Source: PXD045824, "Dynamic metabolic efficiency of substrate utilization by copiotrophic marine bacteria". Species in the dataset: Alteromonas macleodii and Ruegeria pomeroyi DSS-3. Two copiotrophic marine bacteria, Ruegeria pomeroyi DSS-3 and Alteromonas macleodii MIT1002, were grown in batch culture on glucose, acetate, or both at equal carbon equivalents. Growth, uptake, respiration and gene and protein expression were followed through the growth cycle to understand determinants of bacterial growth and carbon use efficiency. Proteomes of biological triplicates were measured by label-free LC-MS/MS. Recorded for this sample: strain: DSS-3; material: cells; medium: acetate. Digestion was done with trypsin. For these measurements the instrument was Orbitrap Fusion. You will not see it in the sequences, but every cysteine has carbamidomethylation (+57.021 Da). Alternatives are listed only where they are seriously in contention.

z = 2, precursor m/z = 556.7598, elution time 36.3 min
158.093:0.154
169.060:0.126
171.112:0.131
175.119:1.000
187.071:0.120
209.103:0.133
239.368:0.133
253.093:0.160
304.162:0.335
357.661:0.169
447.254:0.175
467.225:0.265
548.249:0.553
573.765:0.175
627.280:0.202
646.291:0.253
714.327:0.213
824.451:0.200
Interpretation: RYNPDYER
Match confidence: 90%
Monoisotopic mass: 1111.5047 Da | Share of listed intensity explained: 57% | Bonds covered: 3 of 7 | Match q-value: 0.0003
Peak identities:
158.09  y1-NH3
175.12  y1
304.16  y2
467.23  y3
548.25  prec-NH3²⁺
646.29  b5